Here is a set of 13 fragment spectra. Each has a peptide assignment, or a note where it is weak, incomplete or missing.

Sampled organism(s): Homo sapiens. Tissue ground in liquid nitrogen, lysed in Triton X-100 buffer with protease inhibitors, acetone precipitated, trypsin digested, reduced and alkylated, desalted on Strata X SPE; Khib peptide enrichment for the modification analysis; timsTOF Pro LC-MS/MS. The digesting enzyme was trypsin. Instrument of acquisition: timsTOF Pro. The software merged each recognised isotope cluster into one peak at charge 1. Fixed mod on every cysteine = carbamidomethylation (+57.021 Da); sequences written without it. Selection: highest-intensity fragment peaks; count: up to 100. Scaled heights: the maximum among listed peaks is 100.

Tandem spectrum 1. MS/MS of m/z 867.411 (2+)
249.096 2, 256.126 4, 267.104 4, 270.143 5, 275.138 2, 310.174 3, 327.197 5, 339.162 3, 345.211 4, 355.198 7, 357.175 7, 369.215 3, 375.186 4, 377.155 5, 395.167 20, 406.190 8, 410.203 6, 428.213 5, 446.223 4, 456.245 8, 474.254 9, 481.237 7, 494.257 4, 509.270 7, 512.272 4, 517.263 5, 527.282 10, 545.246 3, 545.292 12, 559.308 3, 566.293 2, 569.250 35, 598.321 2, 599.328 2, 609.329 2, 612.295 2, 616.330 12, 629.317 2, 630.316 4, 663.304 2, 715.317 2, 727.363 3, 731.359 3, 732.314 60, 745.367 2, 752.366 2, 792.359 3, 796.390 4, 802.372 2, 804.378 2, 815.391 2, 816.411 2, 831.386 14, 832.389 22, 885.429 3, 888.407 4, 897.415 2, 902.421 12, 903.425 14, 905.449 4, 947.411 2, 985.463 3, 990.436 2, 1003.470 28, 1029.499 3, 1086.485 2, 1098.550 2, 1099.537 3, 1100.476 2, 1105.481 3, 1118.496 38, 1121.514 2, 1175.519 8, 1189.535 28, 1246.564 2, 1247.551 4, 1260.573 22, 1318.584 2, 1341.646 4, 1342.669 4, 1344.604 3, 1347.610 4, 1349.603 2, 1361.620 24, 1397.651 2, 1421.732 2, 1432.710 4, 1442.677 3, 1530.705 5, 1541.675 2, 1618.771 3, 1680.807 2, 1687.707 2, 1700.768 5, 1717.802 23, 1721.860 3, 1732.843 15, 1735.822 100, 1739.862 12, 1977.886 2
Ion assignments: nothing assigned
Interpretation: unassigned

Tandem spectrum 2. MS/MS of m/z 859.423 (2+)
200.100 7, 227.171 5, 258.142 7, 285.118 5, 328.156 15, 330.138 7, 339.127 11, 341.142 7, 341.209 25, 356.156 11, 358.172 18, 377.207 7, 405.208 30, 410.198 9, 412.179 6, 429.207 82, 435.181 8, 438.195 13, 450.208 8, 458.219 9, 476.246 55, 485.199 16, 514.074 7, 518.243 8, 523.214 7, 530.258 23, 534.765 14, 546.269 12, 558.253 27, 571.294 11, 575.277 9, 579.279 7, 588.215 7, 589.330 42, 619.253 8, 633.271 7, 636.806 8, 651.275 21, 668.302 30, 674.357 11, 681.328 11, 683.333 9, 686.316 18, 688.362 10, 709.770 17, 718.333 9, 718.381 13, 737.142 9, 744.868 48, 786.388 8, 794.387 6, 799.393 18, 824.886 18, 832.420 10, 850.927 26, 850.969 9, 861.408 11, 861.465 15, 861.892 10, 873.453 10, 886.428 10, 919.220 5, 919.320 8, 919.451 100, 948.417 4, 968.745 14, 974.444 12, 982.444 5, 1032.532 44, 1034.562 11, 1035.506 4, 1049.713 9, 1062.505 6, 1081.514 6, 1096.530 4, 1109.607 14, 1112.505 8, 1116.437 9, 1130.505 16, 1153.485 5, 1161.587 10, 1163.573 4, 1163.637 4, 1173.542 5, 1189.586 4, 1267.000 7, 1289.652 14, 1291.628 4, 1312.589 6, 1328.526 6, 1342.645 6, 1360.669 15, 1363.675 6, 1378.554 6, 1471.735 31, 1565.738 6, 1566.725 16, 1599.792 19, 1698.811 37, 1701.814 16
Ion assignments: nothing assigned
Interpretation: not identified

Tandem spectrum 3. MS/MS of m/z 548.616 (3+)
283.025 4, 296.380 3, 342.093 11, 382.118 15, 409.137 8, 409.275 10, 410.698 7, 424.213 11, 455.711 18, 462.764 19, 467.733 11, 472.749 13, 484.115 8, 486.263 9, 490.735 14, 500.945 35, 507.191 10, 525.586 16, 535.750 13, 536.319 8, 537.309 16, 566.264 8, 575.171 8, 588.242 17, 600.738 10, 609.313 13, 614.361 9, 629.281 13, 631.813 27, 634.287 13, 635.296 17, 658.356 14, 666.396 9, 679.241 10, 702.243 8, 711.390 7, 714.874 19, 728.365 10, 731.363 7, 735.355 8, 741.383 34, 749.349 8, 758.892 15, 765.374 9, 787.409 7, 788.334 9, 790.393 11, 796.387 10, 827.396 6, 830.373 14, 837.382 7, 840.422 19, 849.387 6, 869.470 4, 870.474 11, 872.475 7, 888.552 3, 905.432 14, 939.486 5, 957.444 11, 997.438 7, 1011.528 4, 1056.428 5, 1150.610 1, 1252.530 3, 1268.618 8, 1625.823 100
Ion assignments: nothing assigned
Interpretation: not identified

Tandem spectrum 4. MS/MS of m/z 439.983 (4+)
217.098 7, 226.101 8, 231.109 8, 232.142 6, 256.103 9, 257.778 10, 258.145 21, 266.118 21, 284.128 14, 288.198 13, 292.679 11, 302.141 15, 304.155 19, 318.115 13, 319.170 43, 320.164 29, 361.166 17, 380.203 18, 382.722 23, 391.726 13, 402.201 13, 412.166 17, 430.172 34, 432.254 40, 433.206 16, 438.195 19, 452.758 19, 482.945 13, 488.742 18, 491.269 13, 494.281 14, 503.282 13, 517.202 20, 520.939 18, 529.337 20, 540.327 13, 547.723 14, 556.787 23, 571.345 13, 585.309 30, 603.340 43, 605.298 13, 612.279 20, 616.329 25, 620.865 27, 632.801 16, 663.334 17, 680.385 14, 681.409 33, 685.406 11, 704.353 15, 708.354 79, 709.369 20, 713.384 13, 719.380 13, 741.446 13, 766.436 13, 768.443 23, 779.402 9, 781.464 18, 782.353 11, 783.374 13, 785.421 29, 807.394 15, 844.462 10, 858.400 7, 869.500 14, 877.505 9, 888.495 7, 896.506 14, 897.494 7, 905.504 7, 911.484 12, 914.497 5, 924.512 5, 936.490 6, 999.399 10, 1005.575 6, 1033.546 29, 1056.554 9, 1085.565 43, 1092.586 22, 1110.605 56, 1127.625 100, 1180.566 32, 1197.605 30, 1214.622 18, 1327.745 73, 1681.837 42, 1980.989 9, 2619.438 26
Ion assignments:
y10 1127.625
y12 1327.745
y10-NH3 1110.605
y3 319.170
y4 432.254
b3 430.172
b10-NH3 1180.566
b10 1197.605
y7 785.421
y11(2+) 620.865
internal LSG 258.145
b5-H2O 612.279
b4 517.202
b3-H2O 412.166
b11(2+) 663.334
y3-NH3 302.141
b14-NH3(2+) 783.374
y2 232.142
y8-NH3 924.512
Interpretation: YEHSISVRPQQLSGR, high, 99%
Bond coverage: 8 of 14

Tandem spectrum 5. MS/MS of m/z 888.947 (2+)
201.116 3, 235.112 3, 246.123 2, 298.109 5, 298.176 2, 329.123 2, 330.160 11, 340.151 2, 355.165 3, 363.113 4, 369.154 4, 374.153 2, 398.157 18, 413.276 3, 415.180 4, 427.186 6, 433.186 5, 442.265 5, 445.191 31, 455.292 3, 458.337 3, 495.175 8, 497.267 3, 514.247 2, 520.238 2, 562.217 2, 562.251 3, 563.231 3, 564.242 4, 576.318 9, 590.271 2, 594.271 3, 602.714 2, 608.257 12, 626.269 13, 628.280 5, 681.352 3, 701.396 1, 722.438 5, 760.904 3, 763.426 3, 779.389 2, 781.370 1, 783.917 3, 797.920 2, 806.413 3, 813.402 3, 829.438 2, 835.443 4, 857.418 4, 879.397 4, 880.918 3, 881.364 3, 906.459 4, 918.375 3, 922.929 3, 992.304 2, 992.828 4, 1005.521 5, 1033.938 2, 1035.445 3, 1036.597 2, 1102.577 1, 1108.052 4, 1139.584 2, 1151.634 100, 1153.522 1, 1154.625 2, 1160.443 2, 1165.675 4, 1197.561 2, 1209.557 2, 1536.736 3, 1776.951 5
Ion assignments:
b10 1151.634
y4 626.269
y4-H2O 608.257
b10(2+) 576.318
internal GDEI 415.180
y9-H2O(2+) 562.251
Interpretation: IKHRTGDEITYQCR, very low, 25%

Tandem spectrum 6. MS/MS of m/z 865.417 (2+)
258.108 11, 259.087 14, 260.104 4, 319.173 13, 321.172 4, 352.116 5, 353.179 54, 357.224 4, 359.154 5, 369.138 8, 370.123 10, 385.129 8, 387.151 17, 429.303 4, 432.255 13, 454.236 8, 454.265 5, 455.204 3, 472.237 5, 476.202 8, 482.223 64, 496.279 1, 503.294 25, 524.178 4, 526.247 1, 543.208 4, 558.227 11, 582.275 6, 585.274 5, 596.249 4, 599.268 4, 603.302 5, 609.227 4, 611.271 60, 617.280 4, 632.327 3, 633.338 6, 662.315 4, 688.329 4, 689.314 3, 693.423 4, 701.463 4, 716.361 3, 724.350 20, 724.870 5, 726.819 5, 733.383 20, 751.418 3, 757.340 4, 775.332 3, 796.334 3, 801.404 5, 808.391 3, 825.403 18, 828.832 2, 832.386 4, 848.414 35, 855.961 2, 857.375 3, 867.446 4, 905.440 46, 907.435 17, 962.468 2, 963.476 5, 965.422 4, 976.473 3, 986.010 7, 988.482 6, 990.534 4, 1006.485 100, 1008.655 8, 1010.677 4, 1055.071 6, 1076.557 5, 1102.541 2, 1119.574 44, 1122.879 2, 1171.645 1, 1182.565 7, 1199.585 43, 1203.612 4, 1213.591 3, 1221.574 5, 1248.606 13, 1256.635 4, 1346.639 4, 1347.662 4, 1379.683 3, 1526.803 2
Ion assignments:
b4 482.223
b5 611.271
b3 353.179
y9 1119.574
internal EEQ 387.151
y10 1248.606
internal EEQ-H2O 369.138
y13-NH3(2+) 801.404
y9-NH3 1102.541
Interpretation: [-17.0265]-QQLEEQKNAPMFQR, low, 45%

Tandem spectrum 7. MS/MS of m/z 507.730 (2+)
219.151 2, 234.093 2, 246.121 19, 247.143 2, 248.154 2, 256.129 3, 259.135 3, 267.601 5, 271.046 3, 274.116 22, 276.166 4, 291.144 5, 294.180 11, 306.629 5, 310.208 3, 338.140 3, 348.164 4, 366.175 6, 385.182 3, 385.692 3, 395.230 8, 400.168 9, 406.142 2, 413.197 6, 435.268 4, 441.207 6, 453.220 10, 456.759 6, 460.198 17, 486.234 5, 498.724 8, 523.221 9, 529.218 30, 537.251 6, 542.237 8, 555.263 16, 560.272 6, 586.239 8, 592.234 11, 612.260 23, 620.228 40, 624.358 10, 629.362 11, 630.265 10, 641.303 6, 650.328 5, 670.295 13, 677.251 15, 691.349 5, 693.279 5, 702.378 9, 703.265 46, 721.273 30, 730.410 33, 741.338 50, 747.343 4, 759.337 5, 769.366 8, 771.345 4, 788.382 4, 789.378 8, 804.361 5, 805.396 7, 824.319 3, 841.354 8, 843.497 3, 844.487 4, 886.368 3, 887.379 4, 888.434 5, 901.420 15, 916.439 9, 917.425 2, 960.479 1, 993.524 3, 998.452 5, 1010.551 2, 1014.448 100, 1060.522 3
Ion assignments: nothing assigned
Interpretation: not identified

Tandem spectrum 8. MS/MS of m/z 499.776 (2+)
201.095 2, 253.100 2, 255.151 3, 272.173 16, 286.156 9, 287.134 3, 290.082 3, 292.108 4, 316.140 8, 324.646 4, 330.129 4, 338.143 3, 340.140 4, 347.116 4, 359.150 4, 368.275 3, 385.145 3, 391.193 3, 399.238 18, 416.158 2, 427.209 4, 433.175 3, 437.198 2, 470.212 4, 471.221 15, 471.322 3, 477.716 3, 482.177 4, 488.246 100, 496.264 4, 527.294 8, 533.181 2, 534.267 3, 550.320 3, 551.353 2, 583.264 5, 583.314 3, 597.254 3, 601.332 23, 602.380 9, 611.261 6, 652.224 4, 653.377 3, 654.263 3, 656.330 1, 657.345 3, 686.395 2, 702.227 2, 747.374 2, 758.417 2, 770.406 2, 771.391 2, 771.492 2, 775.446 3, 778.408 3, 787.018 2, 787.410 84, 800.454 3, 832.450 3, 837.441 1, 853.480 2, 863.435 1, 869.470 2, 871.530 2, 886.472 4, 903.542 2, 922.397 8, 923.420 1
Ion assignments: nothing assigned
Interpretation: no reliable match

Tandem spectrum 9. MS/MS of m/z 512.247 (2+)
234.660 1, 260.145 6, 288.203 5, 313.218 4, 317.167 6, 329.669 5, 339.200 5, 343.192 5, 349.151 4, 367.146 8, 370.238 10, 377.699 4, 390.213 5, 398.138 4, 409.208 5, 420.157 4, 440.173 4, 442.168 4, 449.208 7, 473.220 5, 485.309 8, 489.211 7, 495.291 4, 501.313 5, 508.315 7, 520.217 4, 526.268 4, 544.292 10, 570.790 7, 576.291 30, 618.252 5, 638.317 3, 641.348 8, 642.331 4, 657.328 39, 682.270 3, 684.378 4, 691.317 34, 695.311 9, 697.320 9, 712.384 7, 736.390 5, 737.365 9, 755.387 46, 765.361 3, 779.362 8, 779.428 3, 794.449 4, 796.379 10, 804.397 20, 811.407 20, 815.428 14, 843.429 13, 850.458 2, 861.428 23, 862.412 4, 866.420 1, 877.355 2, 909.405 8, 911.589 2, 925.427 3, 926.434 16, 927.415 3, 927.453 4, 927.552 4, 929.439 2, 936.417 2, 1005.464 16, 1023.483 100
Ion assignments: nothing assigned
Interpretation: unassigned

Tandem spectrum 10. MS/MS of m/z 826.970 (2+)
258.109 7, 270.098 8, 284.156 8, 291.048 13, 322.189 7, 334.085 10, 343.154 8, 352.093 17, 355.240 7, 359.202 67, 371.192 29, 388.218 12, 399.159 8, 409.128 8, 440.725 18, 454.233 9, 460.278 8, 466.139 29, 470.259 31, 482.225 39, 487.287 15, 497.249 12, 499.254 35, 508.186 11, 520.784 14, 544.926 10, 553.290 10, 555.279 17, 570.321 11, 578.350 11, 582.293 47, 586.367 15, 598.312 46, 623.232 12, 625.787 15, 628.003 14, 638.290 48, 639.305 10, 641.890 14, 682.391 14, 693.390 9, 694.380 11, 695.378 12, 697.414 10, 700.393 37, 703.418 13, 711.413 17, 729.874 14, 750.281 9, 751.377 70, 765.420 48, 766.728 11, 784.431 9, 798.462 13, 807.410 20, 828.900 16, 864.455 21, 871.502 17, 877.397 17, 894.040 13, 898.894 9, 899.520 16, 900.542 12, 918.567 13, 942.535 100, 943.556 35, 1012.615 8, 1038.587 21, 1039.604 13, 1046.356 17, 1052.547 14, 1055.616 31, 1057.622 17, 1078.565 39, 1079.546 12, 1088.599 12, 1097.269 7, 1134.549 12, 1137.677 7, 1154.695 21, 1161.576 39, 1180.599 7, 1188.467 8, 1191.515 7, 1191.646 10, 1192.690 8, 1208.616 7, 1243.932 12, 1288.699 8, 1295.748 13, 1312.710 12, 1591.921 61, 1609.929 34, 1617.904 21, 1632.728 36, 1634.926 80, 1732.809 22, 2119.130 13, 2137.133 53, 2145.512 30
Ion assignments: nothing assigned
Interpretation: no peptide assigned

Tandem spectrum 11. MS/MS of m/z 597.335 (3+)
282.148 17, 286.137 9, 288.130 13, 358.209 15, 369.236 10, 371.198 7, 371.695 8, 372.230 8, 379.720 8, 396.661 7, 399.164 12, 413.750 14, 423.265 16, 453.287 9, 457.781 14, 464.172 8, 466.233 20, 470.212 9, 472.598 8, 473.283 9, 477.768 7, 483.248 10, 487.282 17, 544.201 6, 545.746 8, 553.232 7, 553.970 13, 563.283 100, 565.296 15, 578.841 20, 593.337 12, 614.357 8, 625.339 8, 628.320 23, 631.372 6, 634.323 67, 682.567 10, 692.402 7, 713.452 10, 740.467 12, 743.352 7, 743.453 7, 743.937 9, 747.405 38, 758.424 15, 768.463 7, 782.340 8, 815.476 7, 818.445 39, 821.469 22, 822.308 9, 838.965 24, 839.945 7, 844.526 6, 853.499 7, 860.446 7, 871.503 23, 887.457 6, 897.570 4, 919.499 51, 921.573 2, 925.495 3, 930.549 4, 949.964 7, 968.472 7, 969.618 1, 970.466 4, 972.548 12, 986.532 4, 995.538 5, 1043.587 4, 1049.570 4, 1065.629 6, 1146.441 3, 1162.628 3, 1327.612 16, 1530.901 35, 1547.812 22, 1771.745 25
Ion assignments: nothing assigned
Interpretation: unknown

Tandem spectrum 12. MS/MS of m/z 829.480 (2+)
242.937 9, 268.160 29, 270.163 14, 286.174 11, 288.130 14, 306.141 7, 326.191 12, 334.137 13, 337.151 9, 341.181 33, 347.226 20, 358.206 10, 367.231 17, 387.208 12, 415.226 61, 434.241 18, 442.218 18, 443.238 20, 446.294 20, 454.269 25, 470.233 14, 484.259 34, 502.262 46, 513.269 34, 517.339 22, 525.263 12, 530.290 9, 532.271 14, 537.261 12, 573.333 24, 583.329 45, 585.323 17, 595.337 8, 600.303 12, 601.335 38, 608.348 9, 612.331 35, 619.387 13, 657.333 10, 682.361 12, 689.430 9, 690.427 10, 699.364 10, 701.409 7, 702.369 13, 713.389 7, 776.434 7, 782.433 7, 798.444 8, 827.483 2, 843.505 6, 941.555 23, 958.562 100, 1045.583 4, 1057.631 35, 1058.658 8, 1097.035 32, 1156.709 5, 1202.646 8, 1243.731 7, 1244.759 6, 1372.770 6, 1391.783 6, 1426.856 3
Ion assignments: nothing assigned
Interpretation: no peptide assigned

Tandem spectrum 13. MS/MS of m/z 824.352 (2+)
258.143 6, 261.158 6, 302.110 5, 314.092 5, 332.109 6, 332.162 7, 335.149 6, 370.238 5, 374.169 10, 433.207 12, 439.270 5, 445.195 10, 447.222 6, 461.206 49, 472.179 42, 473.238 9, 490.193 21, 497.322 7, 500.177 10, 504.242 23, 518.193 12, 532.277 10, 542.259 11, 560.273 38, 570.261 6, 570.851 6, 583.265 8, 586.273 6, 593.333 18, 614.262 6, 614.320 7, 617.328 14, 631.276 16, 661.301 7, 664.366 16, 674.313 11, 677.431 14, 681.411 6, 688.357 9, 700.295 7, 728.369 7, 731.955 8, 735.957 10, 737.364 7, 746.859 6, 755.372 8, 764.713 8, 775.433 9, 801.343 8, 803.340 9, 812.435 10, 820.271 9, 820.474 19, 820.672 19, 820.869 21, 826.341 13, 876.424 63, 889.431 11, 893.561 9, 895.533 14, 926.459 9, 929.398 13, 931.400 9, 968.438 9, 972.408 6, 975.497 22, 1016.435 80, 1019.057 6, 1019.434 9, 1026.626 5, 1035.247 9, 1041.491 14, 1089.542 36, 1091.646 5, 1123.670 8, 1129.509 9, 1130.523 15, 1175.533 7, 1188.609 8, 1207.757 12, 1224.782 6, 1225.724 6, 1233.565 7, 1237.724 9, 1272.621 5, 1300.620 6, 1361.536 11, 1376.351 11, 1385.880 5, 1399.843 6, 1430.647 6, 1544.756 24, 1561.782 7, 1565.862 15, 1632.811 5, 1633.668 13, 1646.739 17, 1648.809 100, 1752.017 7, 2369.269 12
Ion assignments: nothing assigned
Interpretation: unidentified